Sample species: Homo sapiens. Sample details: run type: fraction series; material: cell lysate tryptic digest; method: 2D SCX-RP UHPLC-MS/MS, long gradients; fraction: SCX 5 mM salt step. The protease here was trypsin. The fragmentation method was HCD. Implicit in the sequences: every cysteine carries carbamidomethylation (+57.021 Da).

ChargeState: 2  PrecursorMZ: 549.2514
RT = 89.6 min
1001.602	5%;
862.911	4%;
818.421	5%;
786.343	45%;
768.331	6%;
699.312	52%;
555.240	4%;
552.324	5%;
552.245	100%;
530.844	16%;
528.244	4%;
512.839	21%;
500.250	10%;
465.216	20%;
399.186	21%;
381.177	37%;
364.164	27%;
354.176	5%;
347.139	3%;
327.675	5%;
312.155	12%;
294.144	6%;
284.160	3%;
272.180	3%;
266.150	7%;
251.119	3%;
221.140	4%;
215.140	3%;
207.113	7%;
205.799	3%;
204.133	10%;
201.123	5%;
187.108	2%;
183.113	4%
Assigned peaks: 183.113 = int. SL-18; 187.108 = y2-17; 201.123 = int. SL; 204.133 = y2; 284.160 = a3; 294.144 = b3-18; 312.155 = b3; 347.139 = y3-17; 364.164 = y3; 381.177 = b4-18; 399.186 = b4; 465.216 = y4; 528.244 = b5-18; 552.245 = y5; 699.312 = y6; 768.331 = y7-18; 786.343 = y7
Best hit: (pyro)-QSLSFSTCGK (firm)
Elemental formula: C46H72N12O17S | Mass error: +2.1 ppm | Explained intensity: 77% | Protein match: Elongator complex protein 1 (ELP1, O95163) | Organism: Homo sapiens | Observed mass: 1096.488 Da | Stretches of unproven order: Q1-L3, G9-K10